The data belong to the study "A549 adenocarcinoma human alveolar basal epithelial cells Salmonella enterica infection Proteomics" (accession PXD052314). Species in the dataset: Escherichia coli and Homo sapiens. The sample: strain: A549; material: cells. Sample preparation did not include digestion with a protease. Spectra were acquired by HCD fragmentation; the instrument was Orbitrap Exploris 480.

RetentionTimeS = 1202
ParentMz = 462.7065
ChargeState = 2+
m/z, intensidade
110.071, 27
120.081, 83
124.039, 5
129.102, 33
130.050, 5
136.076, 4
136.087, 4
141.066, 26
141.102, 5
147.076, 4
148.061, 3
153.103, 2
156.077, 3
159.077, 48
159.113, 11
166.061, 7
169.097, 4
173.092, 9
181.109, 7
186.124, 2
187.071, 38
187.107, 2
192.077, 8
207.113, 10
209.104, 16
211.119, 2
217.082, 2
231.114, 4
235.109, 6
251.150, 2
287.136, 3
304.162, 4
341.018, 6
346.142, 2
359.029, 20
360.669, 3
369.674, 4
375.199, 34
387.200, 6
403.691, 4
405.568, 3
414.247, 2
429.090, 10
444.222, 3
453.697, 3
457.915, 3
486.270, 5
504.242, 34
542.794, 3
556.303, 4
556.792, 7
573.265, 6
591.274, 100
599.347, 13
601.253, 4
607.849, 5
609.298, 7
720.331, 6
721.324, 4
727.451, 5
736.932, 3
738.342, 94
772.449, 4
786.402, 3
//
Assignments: 148.061 -> y1+ | 304.162 -> y2+ | 375.199 -> y3+ | 504.242 -> y4+ | 591.274 -> y5+ | 738.342 -> y6+ | 369.674 -> y6++ | 187.071 -> b2+ | 130.050 -> y1-H2O+ | 287.136 -> y2-NH3+ | 573.265 -> y5-H2O+ | 720.331 -> y6-H2O+ | 360.669 -> y6-H2O++ | 159.077 -> a2+ | 453.697 -> precursor-H2O++ | 207.113 -> FS-CO internal | 217.082 -> SE internal | 235.109 -> FS internal | 444.222 -> SEAR internal | 120.081 -> F immonium
Possible sequences:
#1 GEFSEARE (0.99)
Formula: C38H57N11O16
Calculated mass: 923.3985 Da
Explained intensity: 61%
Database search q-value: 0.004
Observed mass: 923.398 Da
Order not fixed by the main ion series: G1-E2